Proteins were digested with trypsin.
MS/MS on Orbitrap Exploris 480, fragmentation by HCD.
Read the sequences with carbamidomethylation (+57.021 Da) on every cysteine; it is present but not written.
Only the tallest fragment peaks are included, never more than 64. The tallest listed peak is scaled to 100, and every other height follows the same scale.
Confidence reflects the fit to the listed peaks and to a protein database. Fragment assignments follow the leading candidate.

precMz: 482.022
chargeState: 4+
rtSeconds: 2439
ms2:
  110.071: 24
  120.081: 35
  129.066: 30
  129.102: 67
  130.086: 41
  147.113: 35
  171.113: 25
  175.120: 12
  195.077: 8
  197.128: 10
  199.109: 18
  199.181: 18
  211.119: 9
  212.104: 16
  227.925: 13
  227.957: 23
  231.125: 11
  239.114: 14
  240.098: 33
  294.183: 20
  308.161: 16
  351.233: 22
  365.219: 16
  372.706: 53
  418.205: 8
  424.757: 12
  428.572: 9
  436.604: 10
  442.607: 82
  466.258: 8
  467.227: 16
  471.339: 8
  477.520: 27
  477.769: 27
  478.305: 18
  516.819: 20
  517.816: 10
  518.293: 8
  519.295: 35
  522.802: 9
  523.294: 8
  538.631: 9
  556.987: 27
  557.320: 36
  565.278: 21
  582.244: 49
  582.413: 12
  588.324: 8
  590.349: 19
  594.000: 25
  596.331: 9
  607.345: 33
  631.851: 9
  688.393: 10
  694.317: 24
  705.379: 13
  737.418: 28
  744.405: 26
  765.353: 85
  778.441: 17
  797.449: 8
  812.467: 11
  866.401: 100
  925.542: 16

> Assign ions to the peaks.
| m/z | ion |
|---|---|
| 110.07 | imm(H) |
| 120.08 | imm(F) |
| 129.10 | y1-H2O |
| 130.09 | y1-NH3 |
| 147.11 | y1 |
| 239.11 | b2-H2O |
| 240.10 | b2-NH3 |
| 294.18 | y2 |
| 365.22 | y3 |
| 372.71 | y6++ |
| 442.61 | y11+++ |
| 467.23 | b4-H2O |
| 477.52 | prec-H2O++++ |
| 477.77 | prec-NH3++++ |
| 478.31 | y4 |
| 519.30 | y13+++ |
| 556.99 | y14+++ |
| 557.32 | y14+++ isotope |
| 607.35 | y5 |
| 744.41 | y6 |
| 778.44 | y13++ |

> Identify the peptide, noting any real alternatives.
#1 QQLDDLRALKHELAFK [0.99]